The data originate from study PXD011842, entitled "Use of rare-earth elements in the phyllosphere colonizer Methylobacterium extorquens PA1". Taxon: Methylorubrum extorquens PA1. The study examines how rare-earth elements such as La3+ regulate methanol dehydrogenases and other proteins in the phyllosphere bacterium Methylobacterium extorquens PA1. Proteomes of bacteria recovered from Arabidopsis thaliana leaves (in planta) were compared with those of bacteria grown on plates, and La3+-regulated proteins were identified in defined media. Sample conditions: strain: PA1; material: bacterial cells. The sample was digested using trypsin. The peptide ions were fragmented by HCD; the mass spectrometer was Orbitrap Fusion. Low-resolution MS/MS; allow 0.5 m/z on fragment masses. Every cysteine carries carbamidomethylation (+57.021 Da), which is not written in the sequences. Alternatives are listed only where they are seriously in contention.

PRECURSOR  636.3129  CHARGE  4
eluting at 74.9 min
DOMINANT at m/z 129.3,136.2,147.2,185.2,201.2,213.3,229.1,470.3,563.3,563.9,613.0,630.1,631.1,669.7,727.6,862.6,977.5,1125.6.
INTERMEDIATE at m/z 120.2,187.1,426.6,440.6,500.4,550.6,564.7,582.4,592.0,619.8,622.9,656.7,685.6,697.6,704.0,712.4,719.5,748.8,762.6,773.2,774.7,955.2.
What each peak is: {"136.2": "immonium Y", "147.2": "y1", "201.2": "a2", "229.1": "b2", "563.3": "y10 2+", "613.0": "y11 2+", "669.7": "y12 2+", "862.6": "b7", "955.2": "y17 2+", "977.5": "b8", "1125.6": "y10"}
Peptide call: DLYNKDLDEVLVSGEDAYREAK 90%
Mods: none | Precursor error: -0.4 ppm | Backbone bonds with an ion: 8 of 21 | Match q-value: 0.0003 | From protein: Ribonuclease E (rne, A0AAX3WBP7) | Observed mass: 2541.222 Da | Order taken from the database: D1-L2, Y3-K5, D6-L7, E9-V10, S13-A21